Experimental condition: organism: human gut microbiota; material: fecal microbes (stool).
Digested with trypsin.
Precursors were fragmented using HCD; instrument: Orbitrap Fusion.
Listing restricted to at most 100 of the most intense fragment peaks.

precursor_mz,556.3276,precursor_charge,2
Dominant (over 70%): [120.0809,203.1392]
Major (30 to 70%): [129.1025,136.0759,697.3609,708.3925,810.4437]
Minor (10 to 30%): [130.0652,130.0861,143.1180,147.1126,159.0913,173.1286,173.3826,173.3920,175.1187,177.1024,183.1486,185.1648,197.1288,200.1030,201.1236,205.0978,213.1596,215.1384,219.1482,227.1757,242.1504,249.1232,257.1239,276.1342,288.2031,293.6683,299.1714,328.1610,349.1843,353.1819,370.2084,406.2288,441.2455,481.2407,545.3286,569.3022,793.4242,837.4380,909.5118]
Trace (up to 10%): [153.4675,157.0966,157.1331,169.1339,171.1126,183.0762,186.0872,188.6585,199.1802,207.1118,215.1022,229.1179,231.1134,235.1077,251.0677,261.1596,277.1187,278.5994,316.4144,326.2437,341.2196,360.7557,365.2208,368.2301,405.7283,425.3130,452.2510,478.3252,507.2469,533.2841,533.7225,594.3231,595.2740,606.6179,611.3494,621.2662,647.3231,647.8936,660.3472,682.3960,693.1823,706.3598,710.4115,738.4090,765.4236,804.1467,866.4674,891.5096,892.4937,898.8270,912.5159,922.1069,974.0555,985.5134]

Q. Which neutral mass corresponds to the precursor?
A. 1110.641 Da, calculated as (m/z − 1.00728) × 2.

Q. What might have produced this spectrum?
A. AQQLQQLVLA
Certainty: near certain

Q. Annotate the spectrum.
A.
203.1392	y2
200.1030	b2
328.1610	b3
441.2455	b4
569.3022	b5
697.3609	b6
810.4437	b7
909.5118	b8
183.0762	b2-NH3
793.4242	b7-NH3
891.5096	b8-H2O
892.4937	b8-NH3